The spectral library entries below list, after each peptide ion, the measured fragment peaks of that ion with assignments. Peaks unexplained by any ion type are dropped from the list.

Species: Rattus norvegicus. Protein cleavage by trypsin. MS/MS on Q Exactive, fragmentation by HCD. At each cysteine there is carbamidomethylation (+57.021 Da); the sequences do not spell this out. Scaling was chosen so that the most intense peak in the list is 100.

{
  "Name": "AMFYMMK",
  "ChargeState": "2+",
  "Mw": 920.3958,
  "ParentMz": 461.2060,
  "productMz": [147.113, 175.090, 203.085, 261.126, 278.153, 409.194, 442.177, 572.254, 719.324],
  "int": [63, 100, 16, 44, 42, 28, 35, 30, 52],
  "label": ["y1", "a2", "b2", "y2-NH3", "y2", "y3", "int(MFY)", "y4", "y5"]
}
Match confidence: 98%

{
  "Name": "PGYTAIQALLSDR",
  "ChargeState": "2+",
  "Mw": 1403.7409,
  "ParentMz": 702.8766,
  "productMz": [155.081, 157.133, 173.128, 175.119, 183.113, 185.129, 201.124, 242.151, 247.107, 265.117, 290.148, 298.213, 313.188, 318.145, 377.179, 391.197, 393.175, 401.182, 419.185, 462.238, 472.218, 490.226, 603.341, 674.386, 731.379, 785.414, 802.440, 915.526, 986.561, 1087.613, 1233.654, 1250.688, 1307.695],
  "int": [76, 22, 14, 46, 10, 42, 12, 6, 4, 5, 18, 19, 7, 56, 22, 6, 8, 28, 20, 15, 27, 34, 26, 45, 6, 12, 100, 88, 74, 66, 9, 22, 42],
  "label": ["b2", "int(AI-CO)", "int(LS-CO)", "y1", "int(LS-H2O)", "int(AI)", "int(LS)", "int(IQ)", "int(YT-H2O)", "int(YT)", "y2", "int(ALL)", "int(AIQ)", "b3", "y3", "a4", "int(GYTA)", "b4-H2O", "b4", "a5", "b5-H2O", "b5", "y5", "y6", "b7", "y7-NH3", "y7", "y8", "y9", "y10", "y11-NH3", "y11", "y12"]
}
Match confidence: 99%

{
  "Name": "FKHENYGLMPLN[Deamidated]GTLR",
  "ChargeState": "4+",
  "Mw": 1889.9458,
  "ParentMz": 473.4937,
  "productMz": [158.092, 175.119, 183.149, 187.144, 197.128, 211.143, 215.139, 256.094, 271.176, 274.104, 288.202, 389.256, 428.260, 438.702, 446.272, 486.733, 495.245, 543.289, 544.277, 560.766, 561.299, 674.382, 753.419, 771.432, 819.370, 876.404, 972.453, 989.484, 1120.529],
  "int": [4, 25, 12, 2, 9, 3, 4, 3, 5, 4, 7, 5, 5, 3, 33, 2, 22, 8, 13, 10, 100, 16, 2, 5, 3, 7, 4, 24, 3],
  "label": ["y1-NH3", "y1", "int(PL-CO)", "int(TL-CO)", "int(TL-H2O)", "int(PL)", "int(TL)", "int(N[Deamidated]GT-H2O)", "y2-NH3", "int(N[Deamidated]GT)", "y2", "y3", "y4-H2O", "b7++", "y4", "b8-NH3++", "b8++", "y5-H2O", "y5-NH3", "b9++", "y5", "y6", "y7-H2O", "y7", "b6", "b7", "b8-NH3", "b8", "b9"]
}
Match confidence: 99%